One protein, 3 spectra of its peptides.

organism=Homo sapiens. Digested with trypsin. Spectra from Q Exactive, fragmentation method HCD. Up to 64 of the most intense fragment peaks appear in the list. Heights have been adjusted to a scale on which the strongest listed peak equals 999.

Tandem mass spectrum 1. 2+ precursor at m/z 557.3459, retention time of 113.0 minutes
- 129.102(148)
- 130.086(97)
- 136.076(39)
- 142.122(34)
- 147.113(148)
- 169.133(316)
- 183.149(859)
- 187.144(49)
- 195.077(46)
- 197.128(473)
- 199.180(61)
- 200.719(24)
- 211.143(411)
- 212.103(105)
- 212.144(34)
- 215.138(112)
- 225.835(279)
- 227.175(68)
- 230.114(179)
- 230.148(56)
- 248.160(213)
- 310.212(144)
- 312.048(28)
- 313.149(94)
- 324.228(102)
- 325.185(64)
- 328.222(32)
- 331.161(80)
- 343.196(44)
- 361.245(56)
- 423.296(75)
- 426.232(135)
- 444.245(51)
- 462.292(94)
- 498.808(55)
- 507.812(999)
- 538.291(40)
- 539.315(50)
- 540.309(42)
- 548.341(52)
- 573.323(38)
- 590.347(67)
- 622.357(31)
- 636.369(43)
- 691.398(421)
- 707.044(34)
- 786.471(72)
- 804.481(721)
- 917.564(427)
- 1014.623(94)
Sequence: VPILTQTLTK, probability 99%
Identified fragments:
| m/z | ion |
|---|---|
| 129.102 | y1-H2O |
| 130.086 | y1-NH3 |
| 147.113 | y1 |
| 169.133 | a2 |
| 183.149 | int(PI-CO) |
| 187.144 | int(LT-CO) |
| 197.128 | b2 |
| 199.180 | int(IL-CO) |
| 211.143 | int(PI) |
| 212.103 | int(TQ-H2O) |
| 212.144 | int(PI) isotope |
| 215.138 | int(LT) |
| 227.175 | int(IL) |
| 230.114 | int(TQ) |
| 230.148 | y2-H2O |
| 248.160 | y2 |
| 310.212 | b3 |
| 313.149 | int(TQT-H2O) |
| 324.228 | int(PIL) |
| 325.185 | int(LTQ-H2O) |
| 328.222 | int(ILT) |
| 331.161 | int(TQT) |
| 343.196 | int(LTQ) |
| 361.245 | y3 |
| 423.296 | b4 |
| 444.245 | int(LTQT) |
| 462.292 | y4 |
| 498.808 | y9-H2O^2+ |
| 507.812 | y9^2+ |
| 548.341 | precursor-H2O^2+ |
| 573.323 | y5-NH3 |
| 590.347 | y5 |
| 691.398 | y6 |
| 786.471 | y7-H2O |
| 804.481 | y7 |
| 917.564 | y8 |
| 1014.623 | y9 |

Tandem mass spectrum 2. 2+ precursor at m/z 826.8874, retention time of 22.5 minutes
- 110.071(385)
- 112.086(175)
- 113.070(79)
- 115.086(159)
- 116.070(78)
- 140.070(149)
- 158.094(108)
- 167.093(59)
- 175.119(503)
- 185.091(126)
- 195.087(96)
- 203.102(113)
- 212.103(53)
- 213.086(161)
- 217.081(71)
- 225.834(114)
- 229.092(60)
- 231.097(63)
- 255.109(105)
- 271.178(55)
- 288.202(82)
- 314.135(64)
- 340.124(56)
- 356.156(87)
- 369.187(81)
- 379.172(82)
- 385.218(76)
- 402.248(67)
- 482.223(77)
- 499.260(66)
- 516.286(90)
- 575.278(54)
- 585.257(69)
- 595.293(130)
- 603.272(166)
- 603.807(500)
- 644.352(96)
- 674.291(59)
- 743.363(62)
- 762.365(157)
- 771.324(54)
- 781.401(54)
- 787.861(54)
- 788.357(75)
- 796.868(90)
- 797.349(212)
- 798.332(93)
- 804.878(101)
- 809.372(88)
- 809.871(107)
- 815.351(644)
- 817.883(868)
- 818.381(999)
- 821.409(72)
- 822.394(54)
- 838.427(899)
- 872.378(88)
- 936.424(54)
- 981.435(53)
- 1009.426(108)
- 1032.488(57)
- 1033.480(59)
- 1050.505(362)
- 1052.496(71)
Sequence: ETTDRPDGHQNNLR, probability 99%
Identified fragments:
| m/z | ion |
|---|---|
| 110.071 | immonium H |
| 112.086 | immonium R-NH3 |
| 158.094 | y1-NH3 |
| 167.093 | int(GH-CO) |
| 175.119 | y1 |
| 195.087 | int(GH) |
| 203.102 | a2 |
| 213.086 | b2-H2O |
| 217.081 | int(TD) |
| 229.092 | int(NN) |
| 231.097 | b2 |
| 271.178 | y2-NH3 |
| 288.202 | y2 |
| 314.135 | b3-H2O |
| 369.187 | int(DRP) |
| 385.218 | y3-NH3 |
| 402.248 | y3 |
| 499.260 | y4-NH3 |
| 516.286 | y4 |
| 575.278 | a5 |
| 585.257 | b5-H2O |
| 595.293 | y10-NH3^2+ |
| 603.272 | b5 |
| 603.807 | y10^2+ |
| 644.352 | y5 |
| 674.291 | b12-H2O^2+ |
| 762.365 | y13^2+ |
| 781.401 | y6 |
| 797.349 | b7-H2O |
| 798.332 | b7-NH3 |
| 815.351 | b7 |
| 817.883 | precursor-H2O^2+ |
| 818.381 | precursor-NH3^2+ |
| 821.409 | y7-NH3 |
| 838.427 | y7 |
| 872.378 | b8 |
| 936.424 | y8-NH3 |
| 981.435 | a9 |
| 1009.426 | b9 |
| 1032.488 | y9-H2O |
| 1033.480 | y9-NH3 |
| 1050.505 | y9 |

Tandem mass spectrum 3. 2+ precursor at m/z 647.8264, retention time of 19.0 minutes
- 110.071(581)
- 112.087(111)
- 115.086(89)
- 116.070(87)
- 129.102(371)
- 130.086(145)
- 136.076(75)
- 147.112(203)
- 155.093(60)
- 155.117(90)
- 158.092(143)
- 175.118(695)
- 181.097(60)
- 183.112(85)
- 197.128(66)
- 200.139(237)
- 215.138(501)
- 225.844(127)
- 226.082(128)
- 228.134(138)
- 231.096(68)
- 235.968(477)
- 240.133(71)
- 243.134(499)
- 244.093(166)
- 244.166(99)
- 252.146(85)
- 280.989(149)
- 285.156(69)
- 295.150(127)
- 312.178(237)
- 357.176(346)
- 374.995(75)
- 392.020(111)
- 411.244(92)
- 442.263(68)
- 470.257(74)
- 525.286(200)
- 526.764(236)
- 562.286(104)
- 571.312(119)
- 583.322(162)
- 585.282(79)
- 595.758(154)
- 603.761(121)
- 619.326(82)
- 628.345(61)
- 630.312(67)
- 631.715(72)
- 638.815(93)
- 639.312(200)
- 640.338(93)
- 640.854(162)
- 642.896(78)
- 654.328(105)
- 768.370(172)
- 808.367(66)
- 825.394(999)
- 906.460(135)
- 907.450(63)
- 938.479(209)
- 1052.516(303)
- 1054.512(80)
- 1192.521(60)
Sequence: LENLGNENVHR, probability 99%
Identified fragments:
| m/z | ion |
|---|---|
| 110.071 | immonium H |
| 112.087 | immonium R-NH3 |
| 158.092 | y1-NH3 |
| 175.118 | y1 |
| 200.139 | int(NL-CO) |
| 215.138 | a2 |
| 226.082 | int(EN-H2O) |
| 228.134 | int(NL) |
| 243.134 | b2 |
| 244.093 | int(EN) |
| 285.156 | int(NLG) |
| 295.150 | y2-NH3 |
| 312.178 | y2 |
| 357.176 | b3 |
| 411.244 | y3 |
| 442.263 | a4 |
| 470.257 | b4 |
| 525.286 | y4 |
| 526.764 | y9^2+ |
| 638.815 | precursor-H2O^2+ |
| 639.312 | precursor-NH3^2+ |
| 654.328 | y5 |
| 768.370 | y6 |
| 808.367 | y7-NH3 |
| 825.394 | y7 |
| 938.479 | y8 |
| 1052.516 | y9 |

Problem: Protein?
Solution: Importin subunit beta-1 (KPNB1, Q14974).

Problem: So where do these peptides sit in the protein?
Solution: VPILTQTLTK (323-332), ETTDRPDGHQNNLR (512-525), LENLGNENVHR (697-707).

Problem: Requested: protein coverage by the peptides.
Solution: 4% of the sequence (35 out of 876 residues).